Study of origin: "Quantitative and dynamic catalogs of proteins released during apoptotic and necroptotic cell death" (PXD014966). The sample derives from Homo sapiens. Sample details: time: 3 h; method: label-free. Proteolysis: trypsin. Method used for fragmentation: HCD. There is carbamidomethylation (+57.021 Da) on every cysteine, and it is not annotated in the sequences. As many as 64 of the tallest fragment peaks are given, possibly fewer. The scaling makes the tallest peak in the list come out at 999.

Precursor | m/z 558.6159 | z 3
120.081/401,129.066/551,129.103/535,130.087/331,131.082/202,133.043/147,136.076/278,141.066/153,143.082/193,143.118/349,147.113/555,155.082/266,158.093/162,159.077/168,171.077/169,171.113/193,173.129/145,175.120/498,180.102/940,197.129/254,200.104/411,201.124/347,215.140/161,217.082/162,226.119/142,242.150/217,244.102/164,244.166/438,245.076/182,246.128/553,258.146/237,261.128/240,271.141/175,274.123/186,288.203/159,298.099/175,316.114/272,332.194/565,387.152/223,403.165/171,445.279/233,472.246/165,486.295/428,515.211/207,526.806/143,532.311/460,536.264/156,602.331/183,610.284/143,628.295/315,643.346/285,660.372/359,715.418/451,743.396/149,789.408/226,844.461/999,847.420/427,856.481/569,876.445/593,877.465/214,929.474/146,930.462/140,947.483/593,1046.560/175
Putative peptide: GAAAEDIVASEQSLGQK 99%
Chemical formula: C69H116N20O28
Protein: DNA replication licensing factor MCM4 (MCM4, P33991)
Taxon: Homo sapiens
Observed mass: 1672.826 Da
Cleavage: one end was not made by the enzyme
Peak identities: 147.11 -> y1, 332.19 -> y3, 445.28 -> y4, 532.31 -> y5, 660.37 -> y6, 789.41 -> y7, 876.45 -> y8, 947.48 -> y9, 1046.56 -> y10, 129.07 -> b2, 200.10 -> b3, 271.14 -> b4, 515.21 -> b6, 628.30 -> b7, 129.10 -> y1-18, 130.09 -> y1-17, 258.15 -> y2-17, 643.35 -> y6-17, 929.47 -> y9-18, 930.46 -> y9-17, 610.28 -> b7-18, 316.11 -> internal-AED, 387.15 -> internal-AAED